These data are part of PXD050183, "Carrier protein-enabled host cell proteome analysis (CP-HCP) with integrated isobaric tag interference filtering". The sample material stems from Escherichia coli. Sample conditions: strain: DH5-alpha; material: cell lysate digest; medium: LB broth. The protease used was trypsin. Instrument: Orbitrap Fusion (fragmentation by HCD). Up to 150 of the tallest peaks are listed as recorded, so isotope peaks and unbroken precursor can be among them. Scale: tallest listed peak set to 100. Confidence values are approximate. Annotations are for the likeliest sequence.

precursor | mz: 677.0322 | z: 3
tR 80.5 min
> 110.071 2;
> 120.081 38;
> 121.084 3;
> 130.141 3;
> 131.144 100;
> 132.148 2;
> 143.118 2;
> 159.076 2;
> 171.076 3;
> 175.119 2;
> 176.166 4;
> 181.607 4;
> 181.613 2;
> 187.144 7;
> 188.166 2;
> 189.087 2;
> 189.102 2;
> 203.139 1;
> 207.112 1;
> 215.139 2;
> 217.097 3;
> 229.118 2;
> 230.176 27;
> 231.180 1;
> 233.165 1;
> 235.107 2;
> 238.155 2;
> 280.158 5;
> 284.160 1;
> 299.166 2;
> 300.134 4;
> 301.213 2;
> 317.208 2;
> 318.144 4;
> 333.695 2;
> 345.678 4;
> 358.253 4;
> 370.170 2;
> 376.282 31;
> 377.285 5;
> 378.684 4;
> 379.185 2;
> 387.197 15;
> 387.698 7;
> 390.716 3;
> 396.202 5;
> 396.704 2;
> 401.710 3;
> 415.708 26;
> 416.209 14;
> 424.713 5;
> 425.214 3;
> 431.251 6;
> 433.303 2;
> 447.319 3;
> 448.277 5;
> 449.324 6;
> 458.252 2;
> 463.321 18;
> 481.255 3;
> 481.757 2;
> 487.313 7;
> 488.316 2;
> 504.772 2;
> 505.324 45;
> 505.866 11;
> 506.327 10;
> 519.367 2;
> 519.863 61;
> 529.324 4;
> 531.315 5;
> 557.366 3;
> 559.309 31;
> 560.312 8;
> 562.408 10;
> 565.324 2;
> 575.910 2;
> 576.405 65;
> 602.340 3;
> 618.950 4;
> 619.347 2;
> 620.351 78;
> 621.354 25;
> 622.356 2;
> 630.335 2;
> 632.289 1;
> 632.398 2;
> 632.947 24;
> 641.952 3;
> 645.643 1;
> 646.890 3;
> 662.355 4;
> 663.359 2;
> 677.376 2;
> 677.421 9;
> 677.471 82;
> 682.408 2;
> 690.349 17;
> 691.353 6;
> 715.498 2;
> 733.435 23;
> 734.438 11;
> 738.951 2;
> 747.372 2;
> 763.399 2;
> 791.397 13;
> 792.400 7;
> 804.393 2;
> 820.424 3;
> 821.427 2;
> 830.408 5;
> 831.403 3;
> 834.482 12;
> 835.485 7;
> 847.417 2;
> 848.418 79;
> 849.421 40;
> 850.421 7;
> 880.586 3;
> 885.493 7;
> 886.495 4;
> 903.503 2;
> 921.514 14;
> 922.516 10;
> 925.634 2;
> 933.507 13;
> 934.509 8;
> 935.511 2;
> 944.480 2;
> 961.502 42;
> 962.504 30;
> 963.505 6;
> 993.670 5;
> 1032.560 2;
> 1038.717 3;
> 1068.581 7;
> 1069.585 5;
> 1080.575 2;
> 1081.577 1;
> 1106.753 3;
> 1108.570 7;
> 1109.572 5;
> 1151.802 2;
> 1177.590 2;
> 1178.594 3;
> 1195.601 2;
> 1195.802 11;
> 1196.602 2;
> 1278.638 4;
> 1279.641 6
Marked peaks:
376.282  y1+ +K[+229.1629]
505.324  y2+ +E
620.351  y3+ +D
733.435  y4+ +I
834.482  y5+ +T
921.514  y6+ +S
1068.581  y7+ +F
317.208  b1+ +[+229.1629]-S
431.251  b2+ +N
559.309  b3+ +Q
690.349  b4+ +M
791.397  b5+ +T
848.418  b6+ +G
961.502  b7+ +L
1108.570  b8+ +F
1195.601  b9+ +S
487.313  y2-H2O+
602.340  y3-H2O+
903.503  y6-H2O+
830.408  b6-H2O+
944.480  b7-NH3+
1177.590  b9-H2O+
1178.594  b9-NH3+
1278.638  b10-H2O+
1279.641  b10-NH3+
531.315  a3+
662.355  a4+
763.399  a5+
820.424  a6+
933.507  a7+
1080.575  a8+
159.076  int(TG)
171.076  int(ST-H2O)
187.144  int(TI-CO)
189.087  int(ST)
207.112  int(FS-CO)
215.139  int(TI)
217.097  int(FS-H2O)
229.118  int(ID)
235.107  int(FS)
120.081  F immonium
130.141  reporter
131.144  reporter
121.084  F immonium isotope
132.148  reporter isotope
377.285  y1+ isotope
488.316  y2-H2O+ isotope
506.327  y2+ isotope
560.312  b3+ isotope
621.354  y3+ isotope
622.356  y3+ 2nd isotope
663.359  a4+ isotope
691.353  b4+ isotope
734.438  y4+ isotope
792.400  b5+ isotope
821.427  a6+ isotope
835.485  y5+ isotope
849.421  b6+ isotope
850.421  b6+ 2nd isotope
922.516  y6+ isotope
934.509  a7+ isotope
935.511  a7+ 2nd isotope
962.504  b7+ isotope
963.505  b7+ 2nd isotope
1069.585  y7+ isotope
1081.577  a8+ isotope
1109.572  b8+ isotope
1196.602  b9+ isotope
Call: [+229.1629]-SNQMTGLFSTIDEK[+229.1629] 99%
Modified residues: a TMT 6/10/11-plex tag on the N-terminus and a TMT 6/10/11-plex tag on K14 | Backbone bonds with an ion: 13 of 13 | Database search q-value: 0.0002 | Observed mass: 2028.075 Da | Residues whose order the peaks leave open: none